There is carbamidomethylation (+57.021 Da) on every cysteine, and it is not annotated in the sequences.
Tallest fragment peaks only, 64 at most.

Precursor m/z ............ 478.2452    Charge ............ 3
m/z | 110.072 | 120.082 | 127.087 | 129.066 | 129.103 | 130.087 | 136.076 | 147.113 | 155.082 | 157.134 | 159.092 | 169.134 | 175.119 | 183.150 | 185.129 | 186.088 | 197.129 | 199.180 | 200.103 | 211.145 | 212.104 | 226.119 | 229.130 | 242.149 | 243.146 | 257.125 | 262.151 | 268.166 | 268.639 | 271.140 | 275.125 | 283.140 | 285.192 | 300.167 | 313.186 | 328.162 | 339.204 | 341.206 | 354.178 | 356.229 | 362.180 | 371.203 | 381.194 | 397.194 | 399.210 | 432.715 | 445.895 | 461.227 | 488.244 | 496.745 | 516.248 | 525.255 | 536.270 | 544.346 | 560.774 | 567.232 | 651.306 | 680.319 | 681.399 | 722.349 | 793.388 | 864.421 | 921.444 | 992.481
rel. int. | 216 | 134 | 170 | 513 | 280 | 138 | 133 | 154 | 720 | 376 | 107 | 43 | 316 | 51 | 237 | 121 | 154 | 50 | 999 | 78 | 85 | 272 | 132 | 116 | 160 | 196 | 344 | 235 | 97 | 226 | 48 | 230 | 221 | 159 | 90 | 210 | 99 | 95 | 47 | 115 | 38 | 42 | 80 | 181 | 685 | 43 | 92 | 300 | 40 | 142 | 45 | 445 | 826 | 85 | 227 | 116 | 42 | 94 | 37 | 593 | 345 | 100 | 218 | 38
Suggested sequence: GAALAGAGAAWHHSR (confidence 99%)
Modifications: none; Molecular formula: C62H93N23O17; Monoisotopic mass: 1431.7120 Da; Organism: Homo sapiens; Precursor neutral mass: 1431.714 Da
Peak annotations:
  200.103 b(3)
  536.270 y(4)
  399.210 y(3)
  722.349 y(5)
  129.066 b(2)
  525.255 y(10)^2+
  157.134 int. AL-CO
  793.388 y(6)
  262.151 y(2)
  175.119 y(1)
  461.227 y(8)^2+
  185.129 int. AL
  560.774 y(11)^2+
  271.140 int. AGAA
  285.192 a(4)
  921.444 y(8)
  110.072 Imm-H
  257.125 int. AGAG
  397.194 y(6)^2+
  496.745 y(9)^2+
  186.088 int. GAG
  242.149 int. LAG
  159.092 Imm-W
  864.421 y(7)
  268.639 y(4)^2+
  313.186 b(4)
  275.125 int. HH
  516.248 y(10)-H2O^2+
  432.715 y(7)^2+
  992.481 y(9)

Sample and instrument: Organism: Homo sapiens. The method of fragmentation was HCD.